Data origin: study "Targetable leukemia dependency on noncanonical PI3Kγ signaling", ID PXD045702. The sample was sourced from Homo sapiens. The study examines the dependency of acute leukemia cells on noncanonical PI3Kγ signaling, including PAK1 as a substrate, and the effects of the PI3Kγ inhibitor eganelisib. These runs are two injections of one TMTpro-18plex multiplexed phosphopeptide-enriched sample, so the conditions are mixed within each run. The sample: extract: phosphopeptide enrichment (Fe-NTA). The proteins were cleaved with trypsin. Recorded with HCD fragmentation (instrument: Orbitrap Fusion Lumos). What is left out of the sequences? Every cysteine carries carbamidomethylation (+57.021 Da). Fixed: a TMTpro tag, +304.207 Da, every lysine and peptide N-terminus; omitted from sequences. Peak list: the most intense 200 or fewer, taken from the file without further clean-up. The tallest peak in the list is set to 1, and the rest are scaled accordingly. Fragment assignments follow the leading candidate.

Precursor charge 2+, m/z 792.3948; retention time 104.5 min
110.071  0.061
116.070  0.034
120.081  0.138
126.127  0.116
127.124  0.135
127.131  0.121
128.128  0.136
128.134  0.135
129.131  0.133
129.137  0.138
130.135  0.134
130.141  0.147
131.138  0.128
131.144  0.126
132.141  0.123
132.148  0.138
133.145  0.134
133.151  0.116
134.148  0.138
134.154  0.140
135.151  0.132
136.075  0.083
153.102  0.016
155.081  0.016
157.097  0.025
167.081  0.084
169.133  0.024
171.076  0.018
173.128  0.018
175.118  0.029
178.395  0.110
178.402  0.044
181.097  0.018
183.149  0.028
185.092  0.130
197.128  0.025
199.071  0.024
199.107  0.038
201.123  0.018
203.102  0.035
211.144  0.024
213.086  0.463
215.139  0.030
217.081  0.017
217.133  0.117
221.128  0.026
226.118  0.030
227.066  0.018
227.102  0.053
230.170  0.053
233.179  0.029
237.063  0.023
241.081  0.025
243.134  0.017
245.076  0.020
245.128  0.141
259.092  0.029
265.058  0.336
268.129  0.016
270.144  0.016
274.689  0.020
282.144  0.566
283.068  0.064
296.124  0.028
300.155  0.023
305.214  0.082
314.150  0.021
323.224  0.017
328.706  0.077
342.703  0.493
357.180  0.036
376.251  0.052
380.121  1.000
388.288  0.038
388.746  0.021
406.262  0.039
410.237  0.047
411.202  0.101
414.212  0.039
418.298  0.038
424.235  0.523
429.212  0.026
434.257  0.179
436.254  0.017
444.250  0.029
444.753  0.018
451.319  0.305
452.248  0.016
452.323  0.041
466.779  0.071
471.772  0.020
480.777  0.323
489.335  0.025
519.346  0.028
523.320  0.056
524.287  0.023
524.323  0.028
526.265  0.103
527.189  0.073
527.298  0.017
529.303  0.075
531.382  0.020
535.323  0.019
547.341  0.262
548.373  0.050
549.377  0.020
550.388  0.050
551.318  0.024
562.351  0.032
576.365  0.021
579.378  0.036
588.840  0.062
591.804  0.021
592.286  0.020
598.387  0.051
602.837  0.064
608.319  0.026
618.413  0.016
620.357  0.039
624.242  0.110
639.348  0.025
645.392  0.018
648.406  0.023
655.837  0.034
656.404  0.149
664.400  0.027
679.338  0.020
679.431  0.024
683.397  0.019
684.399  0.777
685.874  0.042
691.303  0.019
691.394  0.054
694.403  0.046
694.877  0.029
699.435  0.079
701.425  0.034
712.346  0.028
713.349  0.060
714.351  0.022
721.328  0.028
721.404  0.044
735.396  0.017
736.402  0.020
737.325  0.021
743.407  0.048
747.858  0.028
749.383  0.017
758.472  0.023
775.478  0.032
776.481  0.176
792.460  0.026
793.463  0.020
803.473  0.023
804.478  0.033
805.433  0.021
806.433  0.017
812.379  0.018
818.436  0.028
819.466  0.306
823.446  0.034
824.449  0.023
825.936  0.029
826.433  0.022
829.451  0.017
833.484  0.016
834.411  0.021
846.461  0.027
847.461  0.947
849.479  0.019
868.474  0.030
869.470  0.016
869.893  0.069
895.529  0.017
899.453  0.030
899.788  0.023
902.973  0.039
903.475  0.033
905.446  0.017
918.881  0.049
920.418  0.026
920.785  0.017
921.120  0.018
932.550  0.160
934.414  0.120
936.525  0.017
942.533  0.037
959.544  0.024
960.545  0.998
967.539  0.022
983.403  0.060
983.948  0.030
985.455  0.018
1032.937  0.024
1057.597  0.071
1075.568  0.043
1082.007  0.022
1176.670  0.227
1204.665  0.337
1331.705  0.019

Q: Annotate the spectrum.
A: 116.070 (y1 +P); 283.068 (y2 +S[Phospho]); 380.121 (y3 +P); 527.189 (y4 +F); 624.242 (y5 +P); 737.325 (y6 +L); 434.257 (b1 +E); 547.341 (b2 +L); 684.399 (b3 +H); 847.461 (b4 +Y); 960.545 (b5 +L); 480.777 (b5++); 1057.597 (b6 +P); 529.303 (b6++); 1204.665 (b7 +F); 602.837 (b7++); 185.092 (y2-H3PO4); 265.058 (y2-H2O); 282.144 (y3-H3PO4); 429.212 (y4-H3PO4); 526.265 (y5-H3PO4); 639.348 (y6-H3PO4); 829.451 (b4-H2O); 942.533 (b5-H2O); 471.772 (b5-H2O++); 685.874 (b9-H3PO4++); 406.262 (a1); 519.346 (a2); 656.404 (a3); 819.466 (a4); 932.550 (a5); 1176.670 (a7); 743.407 (p-H3PO4++); 183.149 (LP-CO internal); 211.144 (LP internal); 217.133 (PF-CO internal); 245.128 (PF internal); 414.212 (LHY internal); 527.298 (LHYL internal); 110.071 (Imm-H); 120.081 (Imm-F); 136.075 (Imm-Y); 305.214 (cleaved tag); 126.127 (reporter); 127.124 (reporter); 127.131 (reporter); 128.128 (reporter); 128.134 (reporter); 129.131 (reporter); 129.137 (reporter); 130.135 (reporter); 130.141 (reporter); 131.138 (reporter); 131.144 (reporter); 132.141 (reporter); 132.148 (reporter); 133.145 (reporter); 133.151 (reporter); 134.148 (reporter); 134.154 (reporter); 135.151 (reporter)

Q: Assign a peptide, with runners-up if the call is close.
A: ELHYLPFPS[Phospho]P (firm, 99%)

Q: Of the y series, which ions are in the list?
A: y1, y2, y3, y4, y5 and y6.

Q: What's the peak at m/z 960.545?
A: m/z 960.545, ion b5, the first 5 residues (ELHYL), charge 1+.